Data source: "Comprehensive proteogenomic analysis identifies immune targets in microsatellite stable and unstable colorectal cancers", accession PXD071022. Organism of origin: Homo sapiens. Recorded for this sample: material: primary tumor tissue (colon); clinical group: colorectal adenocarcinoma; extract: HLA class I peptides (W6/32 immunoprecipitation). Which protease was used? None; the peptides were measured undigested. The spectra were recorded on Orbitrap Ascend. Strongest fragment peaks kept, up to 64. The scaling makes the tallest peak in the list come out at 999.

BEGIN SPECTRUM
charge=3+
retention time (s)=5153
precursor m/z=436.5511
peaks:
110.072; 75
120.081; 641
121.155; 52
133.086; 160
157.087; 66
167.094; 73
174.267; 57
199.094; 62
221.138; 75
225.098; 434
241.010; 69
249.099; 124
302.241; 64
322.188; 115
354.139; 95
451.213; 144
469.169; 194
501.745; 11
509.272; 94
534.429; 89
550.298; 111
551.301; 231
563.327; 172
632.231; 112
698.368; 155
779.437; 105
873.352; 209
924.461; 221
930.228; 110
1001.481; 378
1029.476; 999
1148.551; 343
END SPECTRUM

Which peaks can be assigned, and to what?
  563.327 y4
  225.098 b2 +SH
  354.139 b3 +E
  469.169 b4 +D
  632.231 b5 +Y
  451.213 b7^2 +IR
  1029.476 b8 +Q
  1001.481 a8
  110.072 H immonium
  120.081 F immonium

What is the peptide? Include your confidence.
SHEDYIRQFL (0.99)

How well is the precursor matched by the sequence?
The theoretical m/z is 436.5508, which gives an error of +0.7 ppm.

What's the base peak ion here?
m/z 1029.476 corresponds to b8, i.e. the first 8 residues (SHEDYIRQ), charge 1+.

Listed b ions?
b2, b3, b4, b5, b7 and b8.

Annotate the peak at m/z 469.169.
The peak at m/z 469.169 is the ion b4, which here means the first 4 residues (SHED), charge 1+.